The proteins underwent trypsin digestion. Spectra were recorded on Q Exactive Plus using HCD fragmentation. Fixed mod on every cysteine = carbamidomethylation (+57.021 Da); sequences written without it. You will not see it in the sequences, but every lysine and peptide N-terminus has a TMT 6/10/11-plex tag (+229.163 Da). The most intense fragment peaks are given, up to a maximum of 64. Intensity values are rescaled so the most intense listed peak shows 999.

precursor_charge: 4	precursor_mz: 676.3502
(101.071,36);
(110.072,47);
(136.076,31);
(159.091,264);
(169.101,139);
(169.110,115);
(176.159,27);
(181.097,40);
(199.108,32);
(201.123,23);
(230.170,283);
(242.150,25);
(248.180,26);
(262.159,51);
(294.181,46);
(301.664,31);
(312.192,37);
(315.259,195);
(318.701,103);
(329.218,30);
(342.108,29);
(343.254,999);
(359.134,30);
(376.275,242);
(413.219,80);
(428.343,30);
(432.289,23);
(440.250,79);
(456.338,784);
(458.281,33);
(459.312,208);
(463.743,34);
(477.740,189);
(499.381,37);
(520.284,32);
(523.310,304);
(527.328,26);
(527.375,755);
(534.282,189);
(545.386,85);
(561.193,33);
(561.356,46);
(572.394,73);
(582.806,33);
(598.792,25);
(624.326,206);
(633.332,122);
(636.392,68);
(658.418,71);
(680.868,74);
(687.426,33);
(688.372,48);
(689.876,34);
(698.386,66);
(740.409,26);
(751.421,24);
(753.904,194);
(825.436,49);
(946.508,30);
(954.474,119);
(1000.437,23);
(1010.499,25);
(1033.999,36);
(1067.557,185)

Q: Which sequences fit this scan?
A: IDTEHELPTLQWGDSDIM(ox)K, 99%

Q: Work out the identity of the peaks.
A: {"101.071": "imm(Q)", "110.072": "imm(H)", "159.091": "imm(W)", "181.097": "int(PT-H2O)", "199.108": "int(PT)", "230.170": "whole tag", "242.150": "int(LQ)", "262.159": "y2++", "294.181": "int(LPT-H2O)", "312.192": "int(LPT)", "315.259": "a1", "318.701": "y3++", "343.254": "b1", "359.134": "int(WGD)", "376.275": "y1", "413.219": "b5++", "440.250": "int(PTLQ)", "458.281": "b2", "459.312": "y2-CH4SO", "477.740": "b6++", "523.310": "y2", "534.282": "b7++", "572.394": "y3-CH4SO", "582.806": "b8++", "598.792": "y8++", "624.326": "b9-H2O++", "633.332": "b9++", "636.392": "y3", "680.868": "b10-H2O++", "687.426": "y4-CH4SO", "688.372": "b4", "689.876": "b10++", "751.421": "y4", "753.904": "b11++", "825.436": "b5", "946.508": "y7-CH4SO", "954.474": "b6", "1010.499": "y7", "1033.999": "b16++", "1067.557": "b7"}